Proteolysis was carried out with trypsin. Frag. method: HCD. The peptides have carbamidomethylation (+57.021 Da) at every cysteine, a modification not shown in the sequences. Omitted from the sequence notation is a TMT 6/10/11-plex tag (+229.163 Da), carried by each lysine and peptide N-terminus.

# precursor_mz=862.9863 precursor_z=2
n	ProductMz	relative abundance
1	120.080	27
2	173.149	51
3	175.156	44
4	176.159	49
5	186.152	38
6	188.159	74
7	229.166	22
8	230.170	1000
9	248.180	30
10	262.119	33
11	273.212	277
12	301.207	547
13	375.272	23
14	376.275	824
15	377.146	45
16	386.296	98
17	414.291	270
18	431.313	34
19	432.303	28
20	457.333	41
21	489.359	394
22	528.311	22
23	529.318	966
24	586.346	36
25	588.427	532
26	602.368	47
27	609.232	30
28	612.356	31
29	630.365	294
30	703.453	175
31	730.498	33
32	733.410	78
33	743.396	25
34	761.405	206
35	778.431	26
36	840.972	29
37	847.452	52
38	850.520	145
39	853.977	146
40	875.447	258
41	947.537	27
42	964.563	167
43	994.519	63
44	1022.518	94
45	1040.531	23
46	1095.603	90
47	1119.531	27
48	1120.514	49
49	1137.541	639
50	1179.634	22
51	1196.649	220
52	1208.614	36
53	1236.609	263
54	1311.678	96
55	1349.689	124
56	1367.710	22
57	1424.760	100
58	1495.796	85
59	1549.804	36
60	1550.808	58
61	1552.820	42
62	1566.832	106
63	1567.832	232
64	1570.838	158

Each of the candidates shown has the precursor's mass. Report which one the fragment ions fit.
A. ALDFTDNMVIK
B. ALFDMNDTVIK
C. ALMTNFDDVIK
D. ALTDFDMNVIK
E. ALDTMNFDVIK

The answer is E, ALDTMNFDVIK. Ion types: b and y; matched: 12 for A, 10 for B, 12 for C, 12 for D and 20 for E.

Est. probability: 0.99
Assigned peaks: 120.080 (F immonium) | 230.170 (whole tag) | 262.119 (int. NF) | 273.212 (a1) | 301.207 (b1) | 376.275 (y1) | 377.146 (int. NFD) | 386.296 (a2) | 414.291 (b2) | 489.359 (y2) | 529.318 (b3) | 588.427 (y3) | 602.368 (a4) | 612.356 (b4-H2O) | 630.365 (b4) | 703.453 (y4) | 733.410 (a5) | 743.396 (b5-H2O) | 761.405 (b5) | 847.452 (a6) | 850.520 (y5) | 853.977 (precursor-H2O^2+) | 875.447 (b6) | 947.537 (y6-NH3) | 964.563 (y6) | 994.519 (a7) | 1022.518 (b7) | 1095.603 (y7) | 1119.531 (b8-H2O) | 1120.514 (b8-NH3) | 1137.541 (b8) | 1179.634 (y8-NH3) | 1196.649 (y8) | 1208.614 (a9) | 1236.609 (b9) | 1311.678 (y9) | 1349.689 (b10) | 1424.760 (y10)